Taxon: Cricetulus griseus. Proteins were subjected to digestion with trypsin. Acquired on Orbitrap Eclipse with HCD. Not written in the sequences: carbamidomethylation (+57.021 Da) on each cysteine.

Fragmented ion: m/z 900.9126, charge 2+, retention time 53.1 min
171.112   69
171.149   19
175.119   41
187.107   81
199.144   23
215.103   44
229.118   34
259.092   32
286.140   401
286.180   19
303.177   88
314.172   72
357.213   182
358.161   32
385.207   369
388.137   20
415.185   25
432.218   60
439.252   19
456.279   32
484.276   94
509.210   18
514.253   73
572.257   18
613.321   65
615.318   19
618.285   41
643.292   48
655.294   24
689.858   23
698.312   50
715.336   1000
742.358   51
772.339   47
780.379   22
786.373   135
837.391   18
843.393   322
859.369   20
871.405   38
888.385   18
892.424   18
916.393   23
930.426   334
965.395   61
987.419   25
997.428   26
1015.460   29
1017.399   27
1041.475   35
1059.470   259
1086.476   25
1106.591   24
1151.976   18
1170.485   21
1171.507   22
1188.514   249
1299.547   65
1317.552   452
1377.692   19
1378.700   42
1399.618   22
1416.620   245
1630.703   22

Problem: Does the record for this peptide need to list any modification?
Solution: Nope.

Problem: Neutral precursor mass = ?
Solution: With 1.00728 as the proton mass, (m/z − 1.00728) × 2 = 1799.811 Da.

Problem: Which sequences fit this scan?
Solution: AVDVVEEESGAPGEEQR
Confidence: secure, 99%

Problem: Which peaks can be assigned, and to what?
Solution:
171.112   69 [b(2)]
171.149   19 [internal-VV-CO]
175.119   41 [y(1)]
187.107   81 [internal-VD-CO]
199.144   23 [internal-VV]
215.103   44 [internal-VD]
229.118   34 [internal-VE]
259.092   32 [internal-EE]
286.140   401 [b(3)]
286.180   19 [?]
303.177   88 [y(2)]
314.172   72 [internal-VDV]
357.213   182 [a(4)]
358.161   32 [internal-VEE]
385.207   369 [b(4)]
388.137   20 [internal-EEE]
415.185   25 [?]
432.218   60 [y(3)]
439.252   19 [?]
456.279   32 [a(5)]
484.276   94 [b(5)]
509.210   18 [?]
514.253   73 [?]
572.257   18 [?]
613.321   65 [b(6)]
615.318   19 [?]
618.285   41 [y(5)]
643.292   48 [?]
655.294   24 [?]
689.858   23 [?]
698.312   50 [y(6)-NH3]
715.336   1000 [y(6)]
742.358   51 [b(7)]
772.339   47 [?]
780.379   22 [?]
786.373   135 [y(7)]
837.391   18 [?]
843.393   322 [y(8)]
859.369   20 [?]
871.405   38 [b(8)]
888.385   18 [?]
892.424   18 [?]
916.393   23 [?]
930.426   334 [y(9)]
965.395   61 [?]
987.419   25 [?]
997.428   26 [?]
1015.460   29 [b(10)]
1017.399   27 [?]
1041.475   35 [?]
1059.470   259 [y(10)]
1086.476   25 [?]
1106.591   24 [?]
1151.976   18 [?]
1170.485   21 [?]
1171.507   22 [?]
1188.514   249 [y(11)]
1299.547   65 [y(12)-H2O]
1317.552   452 [y(12)]
1377.692   19 [?]
1378.700   42 [?]
1399.618   22 [?]
1416.620   245 [y(13)]
1630.703   22 [y(15)]

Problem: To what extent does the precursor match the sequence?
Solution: Compared with the calculated m/z (900.9160), the error amounts to -3.7 ppm.

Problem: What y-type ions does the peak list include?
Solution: y1, y2, y3, y5, y6, y7, y8, y9, y10, y11, y12, y13 and y15.

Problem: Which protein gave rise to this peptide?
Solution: RNA helicase (H671_1g3327, A0A061II28), residues 532 to 548; it is shared, with other genes numbering 1.

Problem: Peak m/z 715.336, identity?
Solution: It is y(6) at m/z 715.336: the last 6 residues (PGEEQR), charge 1+.